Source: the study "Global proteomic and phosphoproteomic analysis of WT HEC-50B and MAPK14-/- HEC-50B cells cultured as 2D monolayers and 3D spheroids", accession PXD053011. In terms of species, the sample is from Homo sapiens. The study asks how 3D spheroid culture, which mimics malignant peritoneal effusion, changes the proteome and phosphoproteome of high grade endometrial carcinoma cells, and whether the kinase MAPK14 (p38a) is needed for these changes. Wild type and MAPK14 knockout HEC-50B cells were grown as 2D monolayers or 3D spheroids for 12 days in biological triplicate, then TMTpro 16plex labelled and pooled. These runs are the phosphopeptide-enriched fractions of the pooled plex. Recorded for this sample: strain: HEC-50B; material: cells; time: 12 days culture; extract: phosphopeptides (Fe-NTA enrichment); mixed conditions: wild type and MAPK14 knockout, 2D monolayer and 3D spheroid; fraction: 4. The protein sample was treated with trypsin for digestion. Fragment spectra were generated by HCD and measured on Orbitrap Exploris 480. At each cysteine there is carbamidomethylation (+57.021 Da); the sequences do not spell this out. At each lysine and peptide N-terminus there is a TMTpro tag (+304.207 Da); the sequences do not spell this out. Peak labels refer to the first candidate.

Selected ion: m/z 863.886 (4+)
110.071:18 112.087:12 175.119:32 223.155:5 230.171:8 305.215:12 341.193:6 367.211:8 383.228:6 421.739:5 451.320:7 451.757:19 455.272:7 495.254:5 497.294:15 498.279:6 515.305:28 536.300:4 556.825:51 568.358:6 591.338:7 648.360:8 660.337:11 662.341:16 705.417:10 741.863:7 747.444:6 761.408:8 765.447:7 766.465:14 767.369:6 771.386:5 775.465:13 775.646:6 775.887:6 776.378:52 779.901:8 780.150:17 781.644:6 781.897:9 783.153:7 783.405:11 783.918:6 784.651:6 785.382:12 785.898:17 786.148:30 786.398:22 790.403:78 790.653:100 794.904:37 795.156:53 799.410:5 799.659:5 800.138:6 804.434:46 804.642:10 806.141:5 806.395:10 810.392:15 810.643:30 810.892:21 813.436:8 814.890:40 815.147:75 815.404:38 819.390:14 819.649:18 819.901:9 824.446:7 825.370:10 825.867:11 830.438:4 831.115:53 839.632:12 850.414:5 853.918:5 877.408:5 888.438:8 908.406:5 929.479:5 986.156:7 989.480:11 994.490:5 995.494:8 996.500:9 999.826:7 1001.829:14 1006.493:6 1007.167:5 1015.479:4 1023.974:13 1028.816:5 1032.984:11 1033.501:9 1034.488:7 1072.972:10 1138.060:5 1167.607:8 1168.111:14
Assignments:
| m/z | ion |
|---|---|
| 175.119 | y1 |
| 515.305 | y4 |
| 765.447 | y6 |
| 383.228 | y6++ |
| 451.757 | y7++ |
| 556.825 | y9++ |
| 536.300 | b3 |
| 497.294 | y4-H2O |
| 498.279 | y4-NH3 |
| 747.444 | y6-H2O |
| 591.338 | y10-H3PO4++ |
| 648.360 | y11-H3PO4++ |
| 804.434 | y14-H3PO4++ |
| 662.341 | b5-H3PO4 |
| 761.408 | b6-H3PO4 |
| 660.337 | b12-H3PO4++ |
| 741.863 | b13-H3PO4++ |
| 825.370 | b14-H3PO4++ |
| 341.193 | internal PSR |
| 110.071 | immonium H |
| 112.087 | immonium R-NH3 |
| 305.215 | intact tag |
| 825.867 | b14-H3PO4++ iso1 |
Best hit: SGSGS(+79.97)VGNGSSRYS(+79.97)PSQNS(+79.97)PIHHIPSRR
Confidence: 50%
Could also be: SGSGS(+79.97)VGNGSS(+79.97)RYSPSQNS(+79.97)PIHHIPSRR (10%); SGSGS(+79.97)VGNGS(+79.97)SRYSPSQNS(+79.97)PIHHIPSRR (10%); SGSGSVGNGSS(+79.97)RYS(+79.97)PSQNS(+79.97)PIHHIPSRR (5%); something else (25%)
Too few site-determining ions to place the modification firmly.
Observed mass: 3451.515 Da